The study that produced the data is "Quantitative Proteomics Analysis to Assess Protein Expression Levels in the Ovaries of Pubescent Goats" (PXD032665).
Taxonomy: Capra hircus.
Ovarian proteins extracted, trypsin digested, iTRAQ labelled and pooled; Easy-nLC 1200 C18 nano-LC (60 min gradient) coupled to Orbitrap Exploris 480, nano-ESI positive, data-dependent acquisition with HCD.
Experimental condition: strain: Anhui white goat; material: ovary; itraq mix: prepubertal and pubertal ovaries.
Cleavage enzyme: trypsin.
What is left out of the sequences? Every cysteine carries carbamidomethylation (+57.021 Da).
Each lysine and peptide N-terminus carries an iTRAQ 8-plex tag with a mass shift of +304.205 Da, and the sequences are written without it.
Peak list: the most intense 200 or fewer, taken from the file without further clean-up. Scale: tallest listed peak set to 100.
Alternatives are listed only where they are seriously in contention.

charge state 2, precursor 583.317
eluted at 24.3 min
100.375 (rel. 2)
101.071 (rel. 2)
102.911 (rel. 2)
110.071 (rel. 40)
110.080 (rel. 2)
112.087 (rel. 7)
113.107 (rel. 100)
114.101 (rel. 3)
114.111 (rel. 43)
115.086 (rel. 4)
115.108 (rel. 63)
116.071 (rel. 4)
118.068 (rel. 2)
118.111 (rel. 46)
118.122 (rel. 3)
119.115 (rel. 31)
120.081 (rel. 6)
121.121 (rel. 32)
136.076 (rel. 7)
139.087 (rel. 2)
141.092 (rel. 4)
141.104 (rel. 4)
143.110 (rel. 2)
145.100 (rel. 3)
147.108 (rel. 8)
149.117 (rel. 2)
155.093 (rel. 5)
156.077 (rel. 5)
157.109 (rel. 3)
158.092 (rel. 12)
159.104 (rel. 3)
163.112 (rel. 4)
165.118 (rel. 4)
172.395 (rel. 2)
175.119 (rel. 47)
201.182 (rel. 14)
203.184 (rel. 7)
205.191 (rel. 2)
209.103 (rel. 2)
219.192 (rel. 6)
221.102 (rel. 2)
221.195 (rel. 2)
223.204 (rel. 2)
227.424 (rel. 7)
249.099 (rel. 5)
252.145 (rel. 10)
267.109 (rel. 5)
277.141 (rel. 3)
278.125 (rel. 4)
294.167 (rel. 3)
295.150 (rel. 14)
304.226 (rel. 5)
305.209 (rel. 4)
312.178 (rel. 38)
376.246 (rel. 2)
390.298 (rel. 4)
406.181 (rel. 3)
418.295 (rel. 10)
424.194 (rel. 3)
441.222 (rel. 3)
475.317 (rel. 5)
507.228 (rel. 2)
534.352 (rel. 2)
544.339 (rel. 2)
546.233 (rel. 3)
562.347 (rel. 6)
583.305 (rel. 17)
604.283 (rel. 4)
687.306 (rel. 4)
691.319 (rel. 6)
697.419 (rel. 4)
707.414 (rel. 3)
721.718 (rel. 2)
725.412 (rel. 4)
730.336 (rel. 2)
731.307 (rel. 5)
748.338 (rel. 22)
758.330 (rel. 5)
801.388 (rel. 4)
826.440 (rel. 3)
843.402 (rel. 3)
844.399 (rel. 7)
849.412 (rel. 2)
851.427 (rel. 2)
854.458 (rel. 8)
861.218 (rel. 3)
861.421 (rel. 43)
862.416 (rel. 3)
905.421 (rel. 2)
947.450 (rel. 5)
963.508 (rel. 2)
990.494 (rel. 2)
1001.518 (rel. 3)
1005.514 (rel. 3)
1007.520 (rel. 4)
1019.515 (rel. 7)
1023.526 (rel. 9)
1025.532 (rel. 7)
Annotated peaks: 175.119: y1+ | 312.178: y2+ | 441.222: y3+ | 604.283: y4+ | 691.319: y5+ | 748.338: y6+ | 418.295: b1+ | 475.317: b2+ | 562.347: b3+ | 725.412: b4+ | 854.458: b5+ | 157.109: y1-H2O+ | 158.092: y1-NH3+ | 294.167: y2-H2O+ | 295.150: y2-NH3+ | 424.194: y3-NH3+ | 730.336: y6-H2O+ | 731.307: y6-NH3+ | 544.339: b3-H2O+ | 707.414: b4-H2O+ | 390.298: a1+ | 534.352: a3+ | 697.419: a4+ | 249.099: int. EH-H2O | 267.109: int. EH | 110.071: immonium H | 112.087: immonium R-NH3 | 136.076: immonium Y | 113.107: reporter | 114.111: reporter | 115.108: reporter | 118.111: reporter | 118.122: reporter | 119.115: reporter | 121.121: reporter
Call: LGSYEHR
Confidence in the match: near certain, 99%
Modified residues: only the fixed ones
Molecular formula: C44[13C]7H80N15[15N]O15
Intensity explained: 67%
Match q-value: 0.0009
Neutral mass: 1164.619 Da